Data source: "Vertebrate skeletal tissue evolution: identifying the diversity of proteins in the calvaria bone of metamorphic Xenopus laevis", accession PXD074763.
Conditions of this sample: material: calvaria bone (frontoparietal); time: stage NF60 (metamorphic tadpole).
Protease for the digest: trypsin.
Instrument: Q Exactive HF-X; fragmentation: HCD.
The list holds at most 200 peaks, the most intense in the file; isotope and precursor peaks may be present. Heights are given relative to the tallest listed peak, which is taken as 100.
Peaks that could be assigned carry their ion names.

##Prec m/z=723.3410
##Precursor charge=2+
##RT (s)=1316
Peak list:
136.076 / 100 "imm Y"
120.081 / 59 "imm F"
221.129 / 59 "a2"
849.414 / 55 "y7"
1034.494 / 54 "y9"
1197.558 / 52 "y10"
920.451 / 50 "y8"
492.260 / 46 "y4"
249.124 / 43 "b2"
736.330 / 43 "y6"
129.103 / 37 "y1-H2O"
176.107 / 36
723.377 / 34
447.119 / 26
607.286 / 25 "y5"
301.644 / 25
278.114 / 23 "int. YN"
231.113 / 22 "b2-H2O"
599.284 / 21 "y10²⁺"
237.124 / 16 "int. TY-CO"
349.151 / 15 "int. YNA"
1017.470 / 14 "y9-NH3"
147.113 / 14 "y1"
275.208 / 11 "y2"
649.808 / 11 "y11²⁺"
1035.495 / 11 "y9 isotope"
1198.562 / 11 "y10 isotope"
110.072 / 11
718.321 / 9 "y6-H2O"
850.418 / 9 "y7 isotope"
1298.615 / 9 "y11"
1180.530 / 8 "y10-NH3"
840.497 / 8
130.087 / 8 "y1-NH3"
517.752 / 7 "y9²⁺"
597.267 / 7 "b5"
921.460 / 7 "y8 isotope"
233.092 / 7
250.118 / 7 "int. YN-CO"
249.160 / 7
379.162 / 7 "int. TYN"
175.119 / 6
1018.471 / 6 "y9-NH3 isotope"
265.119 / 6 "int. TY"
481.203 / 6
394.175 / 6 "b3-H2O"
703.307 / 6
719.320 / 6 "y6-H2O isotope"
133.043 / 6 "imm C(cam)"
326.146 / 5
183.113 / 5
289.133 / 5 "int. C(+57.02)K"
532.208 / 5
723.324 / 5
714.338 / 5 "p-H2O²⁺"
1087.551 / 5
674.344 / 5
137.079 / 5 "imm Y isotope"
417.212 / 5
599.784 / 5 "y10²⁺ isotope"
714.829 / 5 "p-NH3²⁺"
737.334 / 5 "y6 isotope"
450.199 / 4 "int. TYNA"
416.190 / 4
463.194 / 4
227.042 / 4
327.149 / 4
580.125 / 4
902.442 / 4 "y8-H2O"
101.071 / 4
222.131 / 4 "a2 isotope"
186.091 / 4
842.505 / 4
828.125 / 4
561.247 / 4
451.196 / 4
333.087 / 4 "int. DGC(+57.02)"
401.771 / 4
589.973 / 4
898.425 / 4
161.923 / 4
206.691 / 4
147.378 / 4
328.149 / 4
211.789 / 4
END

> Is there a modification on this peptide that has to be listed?
Yes. Modification list: carbamidomethylation on C10.

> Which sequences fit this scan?
FTYNALEDGC(+57.02)KK
Chance of being right: 0.99
Other contenders: none found

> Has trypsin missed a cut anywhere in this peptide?
1 found, after K11.